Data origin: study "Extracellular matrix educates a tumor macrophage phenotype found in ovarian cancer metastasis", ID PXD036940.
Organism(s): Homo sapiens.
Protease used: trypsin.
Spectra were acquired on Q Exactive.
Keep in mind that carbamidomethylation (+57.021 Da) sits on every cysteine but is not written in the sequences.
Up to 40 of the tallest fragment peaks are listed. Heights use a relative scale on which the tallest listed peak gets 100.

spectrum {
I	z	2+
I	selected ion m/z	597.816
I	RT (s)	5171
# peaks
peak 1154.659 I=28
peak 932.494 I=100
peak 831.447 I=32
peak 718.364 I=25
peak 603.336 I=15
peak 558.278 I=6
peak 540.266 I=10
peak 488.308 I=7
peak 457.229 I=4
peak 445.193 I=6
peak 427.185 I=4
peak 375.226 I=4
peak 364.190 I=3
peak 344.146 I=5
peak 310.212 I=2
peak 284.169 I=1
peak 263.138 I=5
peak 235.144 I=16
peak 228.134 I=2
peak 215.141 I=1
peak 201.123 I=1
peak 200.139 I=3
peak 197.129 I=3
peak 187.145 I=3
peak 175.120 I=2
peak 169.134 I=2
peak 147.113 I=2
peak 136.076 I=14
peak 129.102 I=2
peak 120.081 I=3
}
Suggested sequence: VYTIDDLIDK
P(correct): 99%
Next best: none
Elemental formula: C54H87N11O19
Theoretical neutral mass: 1193.6180 Da
Bond coverage: 7 of 9
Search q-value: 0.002
Source protein: Palmitoyl-protein thioesterase ABHD10, mitochondrial (ABHD10, Q9NUJ1)
Specificity: one end was not made by the enzyme
Residues whose order the peaks leave open: V1-Y2, I8-D9
Annotation:
129.102 y1-H2O
136.076 immonium Y
147.113 y1
187.145 internal TI-CO
197.129 internal TI-H2O
215.141 internal TI
235.144 a2
263.138 b2
344.146 internal IDD
364.190 b3
375.226 y3
445.193 internal TIDD
457.229 internal IDDL
488.308 y4
603.336 y5
718.364 y6
831.447 y7
932.494 y8